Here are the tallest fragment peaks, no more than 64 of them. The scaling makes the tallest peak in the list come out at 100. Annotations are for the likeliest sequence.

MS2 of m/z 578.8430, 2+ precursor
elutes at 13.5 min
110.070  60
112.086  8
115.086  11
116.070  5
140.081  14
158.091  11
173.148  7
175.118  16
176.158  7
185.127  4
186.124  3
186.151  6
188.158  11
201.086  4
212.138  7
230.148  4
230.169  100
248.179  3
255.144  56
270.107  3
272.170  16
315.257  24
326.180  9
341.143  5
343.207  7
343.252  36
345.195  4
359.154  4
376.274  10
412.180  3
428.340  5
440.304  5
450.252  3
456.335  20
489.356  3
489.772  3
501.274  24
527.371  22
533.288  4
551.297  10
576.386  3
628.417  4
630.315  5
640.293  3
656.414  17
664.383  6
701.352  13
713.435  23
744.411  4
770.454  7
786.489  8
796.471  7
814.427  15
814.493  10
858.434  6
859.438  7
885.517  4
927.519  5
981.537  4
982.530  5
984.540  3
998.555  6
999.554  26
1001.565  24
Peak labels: imm(R-NH3) at 112.086, y1-NH3+ at 158.091, y1+ at 175.118, internal IA at 185.127, internal AE at 201.086, tag ion at 230.169, y2-NH3+ at 255.144, y2+ at 272.170, a1+ at 315.257, y3-NH3+ at 326.180, y3+ at 343.207, b1+ at 343.252, internal AEGT at 359.154, a2+ at 428.340, b2+ at 456.335, y5+ at 501.274, b3+ at 527.371, a4+ at 628.417, y6+ at 630.315, b4+ at 656.414, y7+ at 701.352, b5+ at 713.435, b6-H2O+ at 796.471, b7+ at 885.517
Assignment: [TMT6plex]-LIAEGTAPR
Conf.: confident, 99%
PTMs: a TMT 6/10/11-plex tag on the N-terminus

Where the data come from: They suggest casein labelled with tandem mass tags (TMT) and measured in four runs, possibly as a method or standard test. The enzyme used for digestion was trypsin. Precursor fragmentation: HCD.